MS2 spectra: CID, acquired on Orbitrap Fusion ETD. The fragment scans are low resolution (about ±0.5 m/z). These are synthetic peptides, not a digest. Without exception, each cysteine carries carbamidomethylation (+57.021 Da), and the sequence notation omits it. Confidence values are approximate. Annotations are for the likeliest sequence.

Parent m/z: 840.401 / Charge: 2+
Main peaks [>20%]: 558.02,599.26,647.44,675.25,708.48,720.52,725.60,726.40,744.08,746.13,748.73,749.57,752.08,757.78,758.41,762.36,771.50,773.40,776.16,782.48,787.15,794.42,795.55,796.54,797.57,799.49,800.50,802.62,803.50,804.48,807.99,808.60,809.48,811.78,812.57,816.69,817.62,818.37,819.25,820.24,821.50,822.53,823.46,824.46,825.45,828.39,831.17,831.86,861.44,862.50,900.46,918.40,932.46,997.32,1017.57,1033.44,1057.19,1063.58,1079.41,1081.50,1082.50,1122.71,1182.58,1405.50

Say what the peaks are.
599.26: y5 | 762.36: y6 | 819.25: y7 | 932.46: y8 | 1033.44: y9 | 776.16: y13++ | 647.44: b5 | 861.44: b7 | 918.40: b8 | 1081.50: b9 | 1182.58: b10 | 900.46: b8-H2O | 1063.58: b9-H2O | 831.17: prec-H2O++ | 820.24: y7 M+1 | 862.50: b7 M+1 | 1082.50: b9 M+1

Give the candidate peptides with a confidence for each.
1) EFDRVTLGYTQGFF, probability 90%

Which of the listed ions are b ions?
b5, b7, b8, b9 and b10.